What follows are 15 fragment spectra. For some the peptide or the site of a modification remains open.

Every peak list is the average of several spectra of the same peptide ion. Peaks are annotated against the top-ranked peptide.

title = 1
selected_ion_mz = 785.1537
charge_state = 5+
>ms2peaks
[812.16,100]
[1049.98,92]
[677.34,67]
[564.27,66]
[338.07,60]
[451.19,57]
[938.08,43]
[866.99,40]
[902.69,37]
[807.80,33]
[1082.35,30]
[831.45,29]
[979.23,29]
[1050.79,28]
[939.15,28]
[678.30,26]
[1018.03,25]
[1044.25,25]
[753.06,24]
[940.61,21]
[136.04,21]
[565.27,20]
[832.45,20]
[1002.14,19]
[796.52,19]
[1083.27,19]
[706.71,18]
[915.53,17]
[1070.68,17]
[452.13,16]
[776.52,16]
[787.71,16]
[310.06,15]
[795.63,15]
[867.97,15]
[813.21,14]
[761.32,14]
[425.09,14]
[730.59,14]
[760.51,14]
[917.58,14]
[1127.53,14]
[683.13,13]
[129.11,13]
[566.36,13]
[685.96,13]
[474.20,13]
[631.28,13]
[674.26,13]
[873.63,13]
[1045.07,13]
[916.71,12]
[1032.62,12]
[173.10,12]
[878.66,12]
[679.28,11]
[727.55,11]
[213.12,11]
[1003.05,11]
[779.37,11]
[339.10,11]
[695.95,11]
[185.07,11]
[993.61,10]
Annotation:
474.20 y(4)
631.28 y(10)++
695.95 y(11)++
760.51 y(12)++
831.45 y(14)++
866.99 y(15)++
902.69 y(16)++
938.08 y(17)++
1002.14 y(18)++
1070.68 y(19)++
1127.53 y(20)++
917.58 y(24)+++
1018.03 y(27)+++
338.07 b(3)
451.19 b(4)
564.27 b(5)
677.34 b(6)
310.06 a(3)
173.10 a(2) or y(3)++
452.13 b(4) 13C
565.27 b(5) 13C
678.30 b(6) 13C
Sequences that fit:
1. (ac)-ASHIILPPDDADEN(deam)HNHQAAAAAEEEEEERDELGR (0.65)
2. (ac)-ASHIILPPDDADENHN(deam)HQAAAAAEEEEEERDELGR (0.25)
3. (ac)-ASHIILPPDDADENHNHQ(deam)AAAAAEEEEEERDELGR (0.10)
Too few site-determining ions to place the modification firmly.

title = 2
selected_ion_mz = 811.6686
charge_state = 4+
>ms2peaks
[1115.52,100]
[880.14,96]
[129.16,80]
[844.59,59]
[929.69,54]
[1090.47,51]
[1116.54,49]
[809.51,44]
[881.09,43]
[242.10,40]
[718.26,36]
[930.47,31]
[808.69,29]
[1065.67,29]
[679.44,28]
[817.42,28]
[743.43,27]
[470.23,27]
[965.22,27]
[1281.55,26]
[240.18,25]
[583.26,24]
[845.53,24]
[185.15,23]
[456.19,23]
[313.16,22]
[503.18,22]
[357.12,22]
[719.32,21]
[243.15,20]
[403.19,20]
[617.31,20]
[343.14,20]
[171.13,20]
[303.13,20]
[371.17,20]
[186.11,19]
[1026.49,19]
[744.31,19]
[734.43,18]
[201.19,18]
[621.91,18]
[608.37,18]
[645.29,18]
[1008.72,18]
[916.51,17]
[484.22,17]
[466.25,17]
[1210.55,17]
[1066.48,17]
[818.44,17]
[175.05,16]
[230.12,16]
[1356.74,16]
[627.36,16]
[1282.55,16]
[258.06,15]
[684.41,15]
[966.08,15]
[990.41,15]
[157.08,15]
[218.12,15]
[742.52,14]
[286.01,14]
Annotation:
175.05 y(1)
303.13 y(3)
503.18 y(5)
617.31 y(6)
718.26 y(7)
817.42 y(8)
916.51 y(9)
621.91 y(12)++
1356.74 y(14)
844.59 y(17)++
929.69 y(19)++
965.22 y(20)++
1008.72 y(21)++
258.06 b(2)
357.12 b(3)
456.19 b(4)
371.17 b(7)++
1065.67 b(22)++
157.08 y(1)-H2O
286.01 y(3)-NH3
1281.55 y(13)-H2O
608.37 b(6)-H2O
1210.55 b(12)-H2O
230.12 a(2)
880.14 y(18)++ or b(18)++
719.32 y(7) 13C
818.44 y(8) 13C
1282.55 y(13)-H2O 13C
Sequences that fit:
1. EKVVGIDLGTTN(deam)SAVAAMEGGKPTVVTNAEGAR (0.98)
Modified residues: deamidation on N12

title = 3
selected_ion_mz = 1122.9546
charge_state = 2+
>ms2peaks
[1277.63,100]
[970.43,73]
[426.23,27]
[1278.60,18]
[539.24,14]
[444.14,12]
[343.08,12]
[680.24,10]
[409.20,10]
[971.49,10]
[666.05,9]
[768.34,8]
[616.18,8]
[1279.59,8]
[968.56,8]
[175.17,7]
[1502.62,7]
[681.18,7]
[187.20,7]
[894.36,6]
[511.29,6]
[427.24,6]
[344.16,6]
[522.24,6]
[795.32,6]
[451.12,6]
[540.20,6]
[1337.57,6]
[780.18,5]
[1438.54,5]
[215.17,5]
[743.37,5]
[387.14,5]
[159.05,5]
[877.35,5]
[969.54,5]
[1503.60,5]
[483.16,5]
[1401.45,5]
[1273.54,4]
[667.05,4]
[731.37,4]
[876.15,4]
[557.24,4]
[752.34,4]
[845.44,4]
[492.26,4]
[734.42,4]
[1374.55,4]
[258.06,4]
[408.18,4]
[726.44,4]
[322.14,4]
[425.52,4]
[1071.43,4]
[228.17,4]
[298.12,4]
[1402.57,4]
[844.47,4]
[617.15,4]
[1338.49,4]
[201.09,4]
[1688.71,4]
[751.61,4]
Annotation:
175.17 y(1)
322.14 y(2)
451.12 y(3)
680.24 y(6)
795.32 y(7)
1401.45 y(12)
1502.62 y(13)
1688.71 y(14)
343.08 b(3)
444.14 b(4)
557.24 b(5)
743.37 b(6)
844.47 b(7)
426.23 b(4)-H2O
539.24 b(5)-H2O
726.44 b(6)-NH3
159.05 imm. W
1402.57 y(12) 13C
1503.60 y(13) 13C
Sequences that fit:
1. DNLTLWTSDM(ox)QEDGGDEM(ox)R (0.99)
Modified residues: oxidation on M10 and oxidation on M18

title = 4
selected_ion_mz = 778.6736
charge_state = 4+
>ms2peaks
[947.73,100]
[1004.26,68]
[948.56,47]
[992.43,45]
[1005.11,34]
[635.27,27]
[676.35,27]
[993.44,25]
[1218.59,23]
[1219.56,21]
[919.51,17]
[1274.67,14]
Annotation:
676.35 y(6)
1274.67 y(11)
947.73 y(17)++
1004.26 y(18)++
635.27 b(5)
992.43 b(8)
919.51 b(16)++
1218.59 b(10) or b(21)++
993.44 b(8) 13C
Sequences that fit:
1. DKYVETQQLLLQIAGHKDILEGDPFLK (0.60)

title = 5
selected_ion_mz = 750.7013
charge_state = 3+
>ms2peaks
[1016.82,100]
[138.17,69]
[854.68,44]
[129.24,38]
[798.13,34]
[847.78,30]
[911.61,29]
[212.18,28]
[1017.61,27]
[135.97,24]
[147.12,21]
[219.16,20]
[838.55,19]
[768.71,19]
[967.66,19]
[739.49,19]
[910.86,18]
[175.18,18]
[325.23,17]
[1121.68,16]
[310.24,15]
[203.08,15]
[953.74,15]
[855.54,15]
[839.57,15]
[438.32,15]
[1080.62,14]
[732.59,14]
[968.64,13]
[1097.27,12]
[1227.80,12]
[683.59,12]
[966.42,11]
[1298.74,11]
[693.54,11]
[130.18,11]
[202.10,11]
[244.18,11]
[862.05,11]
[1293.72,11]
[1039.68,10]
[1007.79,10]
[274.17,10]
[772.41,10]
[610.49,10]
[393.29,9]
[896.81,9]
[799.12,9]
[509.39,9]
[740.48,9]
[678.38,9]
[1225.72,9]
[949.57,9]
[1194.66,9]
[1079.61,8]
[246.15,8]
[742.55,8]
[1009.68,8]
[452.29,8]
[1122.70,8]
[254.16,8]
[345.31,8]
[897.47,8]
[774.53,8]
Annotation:
147.12 y(1)
310.24 y(2)
438.32 y(4)
509.39 y(5)
610.49 y(6)
739.49 y(7)
911.61 y(9)
1194.66 y(12)
732.59 y(14)++
798.13 y(15)++
1016.82 y(19)++
678.38 y(19)+++
219.16 b(2)
129.24 y(1)-H2O
1039.68 b(9)-NH3
854.68 y(16)++ or y(8)
135.97 imm. Y
740.48 y(7) 13C
Sequences that fit:
1. AM(ox)PNILMLRPADGN(deam)ETAGAYK (0.98)
Modified residues: oxidation on M2 and deamidation on N14
Protein: Transketolase, chloroplastic (Q7SIC9)
Residues: 497-517

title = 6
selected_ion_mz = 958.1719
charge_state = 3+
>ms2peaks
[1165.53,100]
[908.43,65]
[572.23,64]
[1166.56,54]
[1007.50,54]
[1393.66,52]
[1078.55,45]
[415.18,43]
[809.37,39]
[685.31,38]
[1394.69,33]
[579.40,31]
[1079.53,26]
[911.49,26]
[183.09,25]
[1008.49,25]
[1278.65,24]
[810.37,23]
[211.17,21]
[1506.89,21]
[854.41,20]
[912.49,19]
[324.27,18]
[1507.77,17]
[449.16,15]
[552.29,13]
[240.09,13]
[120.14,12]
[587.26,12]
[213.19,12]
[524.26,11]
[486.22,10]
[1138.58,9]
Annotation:
579.40 y(5)
809.37 y(7)
908.43 y(8)
1007.50 y(9)
1078.55 y(10)
1165.53 y(11)
1278.65 y(12)
1393.66 y(13)
1506.89 y(14)
415.18 b(4)
854.41 b(9)
1138.58 b(23)-H2O++ or b(12)-H2O
120.14 imm. F
1008.49 y(9) 13C
1079.53 y(10) 13C
1166.56 y(11) 13C
1394.69 y(13) 13C
1507.77 y(14) 13C
Sequences that fit:
1. (ac)-AATEGVLLGMGNPLLDISAVVDDAFLTK (0.90)
Modified residues: acetylation on the N-terminus

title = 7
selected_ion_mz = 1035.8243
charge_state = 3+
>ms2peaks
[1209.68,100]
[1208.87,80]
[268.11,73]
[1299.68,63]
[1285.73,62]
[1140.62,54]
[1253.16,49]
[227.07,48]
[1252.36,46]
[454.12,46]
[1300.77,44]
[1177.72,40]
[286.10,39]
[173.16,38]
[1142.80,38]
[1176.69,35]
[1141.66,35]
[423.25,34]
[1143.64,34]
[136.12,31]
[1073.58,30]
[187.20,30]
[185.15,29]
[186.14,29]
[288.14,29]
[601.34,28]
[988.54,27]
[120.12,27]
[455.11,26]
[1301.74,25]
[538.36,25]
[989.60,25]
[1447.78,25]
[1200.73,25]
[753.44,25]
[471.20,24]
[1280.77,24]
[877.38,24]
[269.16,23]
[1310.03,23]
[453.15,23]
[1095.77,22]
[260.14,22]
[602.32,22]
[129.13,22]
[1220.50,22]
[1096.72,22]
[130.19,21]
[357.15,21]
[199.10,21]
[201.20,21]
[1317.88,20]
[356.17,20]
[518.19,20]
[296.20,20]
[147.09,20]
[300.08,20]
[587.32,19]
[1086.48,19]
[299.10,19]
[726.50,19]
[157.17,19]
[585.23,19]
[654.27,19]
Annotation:
147.09 y(1)
260.14 y(2)
423.25 y(3)
538.36 y(4)
988.54 y(8)
1299.68 y(11)
1095.77 y(19)++
1208.87 y(21)++
1252.36 y(22)++
1317.88 y(23)++
173.16 b(2)
286.10 b(3)
357.15 b(4)
1177.72 b(22)++
129.13 y(1)-H2O
268.11 b(3)-H2O
585.23 b(6)-H2O
1086.48 y(9)-NH3 or y(19)-H2O++
120.12 imm. F
136.12 imm. Y
1300.77 y(11) 13C
Sequences that fit:
1. ATIAN(deam)MSPEYGATM(ox)GFFPVDHVTLDYLK (0.95)
Modified residues: deamidation on N5 and oxidation on M14

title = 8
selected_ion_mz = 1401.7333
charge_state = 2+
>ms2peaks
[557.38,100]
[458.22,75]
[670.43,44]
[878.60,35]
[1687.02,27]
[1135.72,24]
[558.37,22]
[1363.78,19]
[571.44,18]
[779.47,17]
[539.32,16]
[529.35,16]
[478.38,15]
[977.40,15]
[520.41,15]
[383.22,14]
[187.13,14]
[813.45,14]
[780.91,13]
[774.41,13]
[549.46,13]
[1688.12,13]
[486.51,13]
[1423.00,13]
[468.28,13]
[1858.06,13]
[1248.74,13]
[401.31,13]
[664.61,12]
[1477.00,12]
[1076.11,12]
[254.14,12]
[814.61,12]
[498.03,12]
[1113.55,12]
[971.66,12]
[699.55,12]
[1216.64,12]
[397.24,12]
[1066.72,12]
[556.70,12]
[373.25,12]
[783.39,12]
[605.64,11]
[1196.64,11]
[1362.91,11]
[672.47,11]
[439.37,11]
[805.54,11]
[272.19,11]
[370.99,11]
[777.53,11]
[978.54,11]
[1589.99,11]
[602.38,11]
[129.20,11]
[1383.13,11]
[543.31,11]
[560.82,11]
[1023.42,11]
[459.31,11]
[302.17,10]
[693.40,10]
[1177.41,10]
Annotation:
478.38 y(4)
549.46 y(5)
779.47 y(7)
878.60 y(8)
1135.72 y(11)
1248.74 y(12)
1363.78 y(13)
1477.00 y(14)
1589.99 y(15)
1687.02 y(16)
1858.06 y(18)
129.20 y(1)-H2O
1196.64 b(13)-NH3
1688.12 y(16) 13C
Sequences that fit:
1. AASEGVLLGM(ox)GNPLLDISAVVDDAFLAK (0.90)
Modified residues: oxidation on M10

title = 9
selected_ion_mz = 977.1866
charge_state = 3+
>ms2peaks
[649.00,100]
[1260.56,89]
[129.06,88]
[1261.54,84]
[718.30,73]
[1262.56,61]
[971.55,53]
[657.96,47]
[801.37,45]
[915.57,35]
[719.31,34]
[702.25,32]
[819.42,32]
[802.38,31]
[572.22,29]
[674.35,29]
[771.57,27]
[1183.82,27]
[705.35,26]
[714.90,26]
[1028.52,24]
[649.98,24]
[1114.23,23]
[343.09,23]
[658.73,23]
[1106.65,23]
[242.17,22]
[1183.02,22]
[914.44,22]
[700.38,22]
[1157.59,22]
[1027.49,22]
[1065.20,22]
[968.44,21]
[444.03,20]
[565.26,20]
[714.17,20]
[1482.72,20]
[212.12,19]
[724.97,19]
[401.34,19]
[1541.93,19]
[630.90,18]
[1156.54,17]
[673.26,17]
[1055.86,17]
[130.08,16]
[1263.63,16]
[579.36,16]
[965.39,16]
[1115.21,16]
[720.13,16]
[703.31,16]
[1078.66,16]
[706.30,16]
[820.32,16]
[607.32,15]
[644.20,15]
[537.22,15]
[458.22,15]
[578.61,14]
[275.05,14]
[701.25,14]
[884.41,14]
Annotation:
275.05 y(2)
718.30 y(7)
819.42 y(8)
1260.56 y(12)
630.90 y(12)++
1114.23 y(21)++
915.57 b(8)
458.22 b(8)++
1028.52 b(9)
1157.59 b(10)
579.36 b(10)++
714.90 b(13)++
1541.93 b(14)
771.57 b(14)++
884.41 b(16)++
1106.65 b(20)++
1183.82 b(22)++
129.06 y(1)-H2O
700.38 y(7)-H2O
801.37 y(8)-H2O
971.55 precursor-H2O+++
719.31 y(7) 13C
820.32 y(8) 13C
1261.54 y(12) 13C
Sequences that fit:
1. ALN(deam)EHHVLLEGTLLKPNMVTPGSDSKK (0.55)
2. ALNEHHVLLEGTLLKPN(deam)MVTPGSDSKK (0.45)
Too few site-determining ions to place the modification firmly.
Protein: Fructose-bisphosphate aldolase, cytoplasmic isozyme (P08440)
Residues: 211-237

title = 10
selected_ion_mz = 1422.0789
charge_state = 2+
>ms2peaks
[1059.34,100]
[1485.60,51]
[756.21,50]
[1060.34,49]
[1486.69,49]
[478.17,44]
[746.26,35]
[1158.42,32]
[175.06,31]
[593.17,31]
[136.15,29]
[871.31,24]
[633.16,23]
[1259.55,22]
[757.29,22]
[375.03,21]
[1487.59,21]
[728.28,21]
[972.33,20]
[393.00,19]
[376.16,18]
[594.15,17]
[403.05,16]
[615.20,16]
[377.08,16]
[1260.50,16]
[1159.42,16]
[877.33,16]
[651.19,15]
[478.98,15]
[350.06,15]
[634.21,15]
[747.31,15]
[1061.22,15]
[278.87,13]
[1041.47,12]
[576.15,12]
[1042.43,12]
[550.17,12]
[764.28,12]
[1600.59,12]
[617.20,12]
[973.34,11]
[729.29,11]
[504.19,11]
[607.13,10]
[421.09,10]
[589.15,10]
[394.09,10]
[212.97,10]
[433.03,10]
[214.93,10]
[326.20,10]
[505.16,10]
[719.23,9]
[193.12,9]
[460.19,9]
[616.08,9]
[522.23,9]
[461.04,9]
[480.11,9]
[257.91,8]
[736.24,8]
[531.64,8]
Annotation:
175.06 y(1)
377.08 y(3)
478.17 y(4)
593.17 y(5)
756.21 y(6)
871.31 y(7)
972.33 y(8)
1059.34 y(9)
1158.42 y(10)
1259.55 y(11)
1485.60 y(13)
1600.59 y(14)
257.91 b(3)
421.09 b(4)
550.17 b(5)
651.19 b(6)
764.28 b(7)
460.19 y(4)-H2O
576.15 y(5)-NH3
403.05 b(4)-H2O
633.16 b(6)-H2O
746.26 b(7)-H2O
877.33 b(8)-H2O
522.23 a(5)
736.24 a(7)
136.15 imm. Y
478.98 y(4) 13C
747.31 b(7)-H2O 13C
757.29 y(6) 13C
973.34 y(8) 13C
1060.34 y(9) 13C
1159.42 y(10) 13C
1260.50 y(11) 13C
1486.69 y(13) 13C
Sequences that fit:
1. EAGYETIMM(ox)NSN(deam)PETVSTDYDTSDR (0.80)
2. EAGYETIMM(ox)N(deam)SNPETVSTDYDTSDR (0.15)
Too few site-determining ions to place the modification firmly.

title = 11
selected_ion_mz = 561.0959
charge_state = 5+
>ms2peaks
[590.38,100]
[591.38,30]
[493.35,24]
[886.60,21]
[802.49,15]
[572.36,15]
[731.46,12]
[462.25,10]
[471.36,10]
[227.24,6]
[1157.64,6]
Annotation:
493.35 y(5)
590.38 y(6)
802.49 b(7)
1157.64 b(10)
572.36 y(6)-H2O
471.36 b(13)-H2O+++ or b(13)-NH3+++
591.38 y(6) 13C
Sequences that fit:
1. ALN(deam)EHHVLLEGTLLKPNMVTPGSDSK (0.45)
2. ALNEHHVLLEGTLLKPN(deam)MVTPGSDSK (0.10)
Too few site-determining ions to place the modification firmly.

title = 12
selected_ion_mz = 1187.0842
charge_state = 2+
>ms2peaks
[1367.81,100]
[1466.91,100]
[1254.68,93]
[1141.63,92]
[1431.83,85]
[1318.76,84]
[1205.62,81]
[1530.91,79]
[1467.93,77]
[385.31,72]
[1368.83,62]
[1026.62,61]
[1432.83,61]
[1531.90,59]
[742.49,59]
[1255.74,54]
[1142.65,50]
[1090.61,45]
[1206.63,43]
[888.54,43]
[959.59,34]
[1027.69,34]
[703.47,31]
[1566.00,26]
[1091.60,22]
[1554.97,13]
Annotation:
385.31 y(3)
888.54 y(7)
959.59 y(8)
1090.61 y(9)
1205.62 y(10)
1318.76 y(11)
1431.83 y(12)
1530.91 y(13)
1091.60 y(9) 13C
1206.63 y(10) 13C
1432.83 y(12) 13C
1531.90 y(13) 13C
Sequences that fit:
1. ETSPQNSVVIIDMAM(ox)PMQPLR (0.70)
2. ETSPQNSVVIIDMAMPM(ox)QPLR (0.20)
Too few site-determining ions to place the modification firmly.

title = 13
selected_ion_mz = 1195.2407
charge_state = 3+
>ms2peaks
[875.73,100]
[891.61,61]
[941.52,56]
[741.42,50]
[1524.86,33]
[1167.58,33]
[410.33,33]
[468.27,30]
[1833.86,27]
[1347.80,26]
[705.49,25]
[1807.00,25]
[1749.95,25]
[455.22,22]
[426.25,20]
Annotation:
741.42 y(6)
941.52 y(8)
1167.58 y(10)
1524.86 y(14)
1749.95 y(16)
875.73 y(16)++
1807.00 a(17)
Sequences that fit:
1. EIVQDVTLHDLDAAN(deam)AQPQGGQDILSLMGQM(ox)MK (0.10)
2. EIVQDVTLHDLDAANAQPQ(deam)GGQDILSLMGQM(ox)MK (0.10)
3. EIVQDVTLHDLDAANAQPQ(deam)GGQDILSLMGQMM(ox)K (0.10)
4. EIVQDVTLHDLDAANAQ(deam)PQGGQDILSLMGQM(ox)MK (0.10)
Too few site-determining ions to place the modification firmly.

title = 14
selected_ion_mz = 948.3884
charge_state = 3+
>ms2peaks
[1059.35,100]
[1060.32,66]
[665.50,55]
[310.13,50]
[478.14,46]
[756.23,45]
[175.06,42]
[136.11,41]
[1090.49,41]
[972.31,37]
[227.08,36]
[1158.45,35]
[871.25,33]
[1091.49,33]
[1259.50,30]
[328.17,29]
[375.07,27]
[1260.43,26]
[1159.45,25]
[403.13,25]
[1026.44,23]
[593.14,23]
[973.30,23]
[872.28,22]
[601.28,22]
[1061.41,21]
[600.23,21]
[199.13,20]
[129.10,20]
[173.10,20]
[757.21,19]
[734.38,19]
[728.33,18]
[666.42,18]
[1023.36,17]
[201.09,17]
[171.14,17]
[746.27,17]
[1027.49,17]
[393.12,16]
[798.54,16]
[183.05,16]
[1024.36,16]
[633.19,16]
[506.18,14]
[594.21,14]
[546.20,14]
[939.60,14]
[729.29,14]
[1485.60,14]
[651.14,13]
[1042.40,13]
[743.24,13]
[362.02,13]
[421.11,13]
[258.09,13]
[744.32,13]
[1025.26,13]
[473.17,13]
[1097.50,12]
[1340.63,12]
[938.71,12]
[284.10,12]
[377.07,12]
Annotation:
175.06 y(1)
377.07 y(3)
478.14 y(4)
593.14 y(5)
756.23 y(6)
871.25 y(7)
972.31 y(8)
1059.35 y(9)
1158.45 y(10)
1259.50 y(11)
1485.60 y(13)
743.24 y(13)++
201.09 b(2)
258.09 b(3)
421.11 b(4)
651.14 b(6)
1042.40 b(9)
728.33 b(13)++
734.38 y(13)-H2O++
183.05 b(2)-H2O
403.13 b(4)-H2O
633.19 b(6)-H2O
746.27 b(7)-H2O
173.10 a(2)
393.12 a(4)
136.11 imm. Y
757.21 y(6) 13C
872.28 y(7) 13C
973.30 y(8) 13C
1060.32 y(9) 13C
1159.45 y(10) 13C
1260.43 y(11) 13C
Sequences that fit:
1. EAGYETIMM(ox)NSN(deam)PETVSTDYDTSDR (0.40)
2. EAGYETIMM(ox)N(deam)SNPETVSTDYDTSDR (0.35)
3. EAGYETIM(ox)MN(deam)SNPETVSTDYDTSDR (0.25)
Too few site-determining ions to place the modification firmly.

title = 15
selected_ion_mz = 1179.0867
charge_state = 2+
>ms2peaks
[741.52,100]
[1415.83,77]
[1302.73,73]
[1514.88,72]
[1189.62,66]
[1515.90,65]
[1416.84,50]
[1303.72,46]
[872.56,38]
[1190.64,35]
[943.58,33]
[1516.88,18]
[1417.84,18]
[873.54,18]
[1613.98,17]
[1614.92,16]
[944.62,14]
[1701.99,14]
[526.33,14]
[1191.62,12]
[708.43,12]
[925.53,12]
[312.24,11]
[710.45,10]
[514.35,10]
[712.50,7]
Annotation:
741.52 y(6)
872.56 y(7)
943.58 y(8)
1189.62 y(10)
1302.73 y(11)
1415.83 y(12)
708.43 y(12)++
1514.88 y(13)
1613.98 y(14)
526.33 b(5)-NH3
925.53 b(9)-NH3 or y(8)-H2O
873.54 y(7) 13C
944.62 y(8) 13C
1190.64 y(10) 13C
1303.72 y(11) 13C
1416.84 y(12) 13C
1515.90 y(13) 13C
1614.92 y(14) 13C
Sequences that fit:
1. ETSPQNSVVIIDMAMPMQPLR (0.90)
Modified residues: none

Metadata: Species of origin: Zea mays. Method used for fragmentation: HCD. Fragments were measured at unit resolution, so match them within 0.5 m/z.